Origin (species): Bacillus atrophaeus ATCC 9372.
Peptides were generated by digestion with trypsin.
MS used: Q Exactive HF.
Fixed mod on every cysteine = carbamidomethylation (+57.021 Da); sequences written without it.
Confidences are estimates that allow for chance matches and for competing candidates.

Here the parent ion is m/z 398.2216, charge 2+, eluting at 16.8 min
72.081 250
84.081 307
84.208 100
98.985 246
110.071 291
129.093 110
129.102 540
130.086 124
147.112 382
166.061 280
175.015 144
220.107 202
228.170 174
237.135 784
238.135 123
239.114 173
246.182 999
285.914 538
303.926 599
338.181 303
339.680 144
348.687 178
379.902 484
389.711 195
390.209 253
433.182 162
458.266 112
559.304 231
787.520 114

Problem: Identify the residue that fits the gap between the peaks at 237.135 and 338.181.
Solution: Between the peaks lies a gap of 101.046, matching threonine (T), for which the residue mass is 101.048.

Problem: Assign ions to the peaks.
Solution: 147.112 y1, 246.182 y2, 458.266 y4, 559.304 y5, 348.687 y6++, 237.135 b2, 338.181 b3, 129.102 y1-H2O, 130.086 y1-NH3, 228.170 y2-H2O, 339.680 y6-H2O++, 389.711 precursor-NH3++, 239.114 int. HT, 72.081 Imm-V, 84.081 Imm-K-NH3, 110.071 Imm-H

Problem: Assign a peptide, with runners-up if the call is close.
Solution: VHTPDVK
P(correct): 99%

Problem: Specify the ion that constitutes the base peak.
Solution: That peak, m/z 246.182, is y2: the last 2 residues (VK), charge 1+.

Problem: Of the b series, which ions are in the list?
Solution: b2 and b3.

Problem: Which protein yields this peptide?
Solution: Proline--tRNA ligase (proS, A0ABN3Z888), residues 255 to 261.